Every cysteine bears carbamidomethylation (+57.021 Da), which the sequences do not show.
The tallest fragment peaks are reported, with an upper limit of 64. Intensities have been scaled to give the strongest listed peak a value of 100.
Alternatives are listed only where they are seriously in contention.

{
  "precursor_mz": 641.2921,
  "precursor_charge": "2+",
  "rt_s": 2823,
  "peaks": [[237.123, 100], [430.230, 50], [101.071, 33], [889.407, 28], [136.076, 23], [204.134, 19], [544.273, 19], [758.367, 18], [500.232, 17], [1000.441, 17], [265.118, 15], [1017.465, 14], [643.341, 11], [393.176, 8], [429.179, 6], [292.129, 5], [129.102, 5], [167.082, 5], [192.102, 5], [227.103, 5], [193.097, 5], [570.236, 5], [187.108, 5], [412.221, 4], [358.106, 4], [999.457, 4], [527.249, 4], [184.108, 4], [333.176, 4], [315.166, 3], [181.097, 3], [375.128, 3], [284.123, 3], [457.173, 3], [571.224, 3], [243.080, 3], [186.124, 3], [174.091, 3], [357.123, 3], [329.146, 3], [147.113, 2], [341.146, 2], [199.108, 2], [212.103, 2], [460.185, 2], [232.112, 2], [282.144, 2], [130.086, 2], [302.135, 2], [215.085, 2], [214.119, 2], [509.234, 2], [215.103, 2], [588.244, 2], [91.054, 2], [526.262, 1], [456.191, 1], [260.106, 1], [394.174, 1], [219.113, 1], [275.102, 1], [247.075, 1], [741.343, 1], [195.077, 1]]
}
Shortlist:
#1 TYQMDVNPEGK, 0.99
Modified residues: none
Formula: C54H84N14O20S
Precursor mass error: -0.8 ppm
Intensity explained: 87%
Protein: Epidermal growth factor receptor (EGFR, P00533)
Location: 274-284
Taxon: Homo sapiens
Observed mass: 1280.570 Da
Order taken from the database: T1-Y2
Marked peaks: [(147.113, "y1"), (204.134, "y2"), (333.176, "y3"), (430.230, "y4"), (544.273, "y5"), (643.341, "y6"), (758.367, "y7"), (889.407, "y8"), (1017.465, "y9"), (509.234, "y9++"), (265.118, "b2"), (393.176, "b3"), (129.102, "y1-H2O"), (130.086, "y1-NH3"), (186.124, "y2-H2O"), (187.108, "y2-NH3"), (315.166, "y3-H2O"), (412.221, "y4-H2O"), (526.262, "y5-H2O"), (527.249, "y5-NH3"), (741.343, "y7-NH3"), (999.457, "y9-H2O"), (1000.441, "y9-NH3"), (500.232, "y9-H2O++"), (237.123, "a2"), (184.108, "int(NP-CO)"), (199.108, "int(PE-CO)"), (212.103, "int(NP)"), (214.119, "int(VN)"), (215.103, "int(DV)"), (227.103, "int(PE)"), (232.112, "int(QM-CO)"), (247.075, "int(MD)"), (260.106, "int(QM)"), (284.123, "int(PEG)"), (292.129, "int(YQ)"), (329.146, "int(DVN)"), (341.146, "int(NPE)"), (460.185, "int(MDVN)"), (101.071, "Imm-Q"), (136.076, "Imm-Y")]

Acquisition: The origin of the sample is Homo sapiens. Sample conditions: material: cells; genotype: wild type EGFR; extract: EGFR immunoprecipitate; method: AP-MS, Q Exactive. Fragmented using HCD.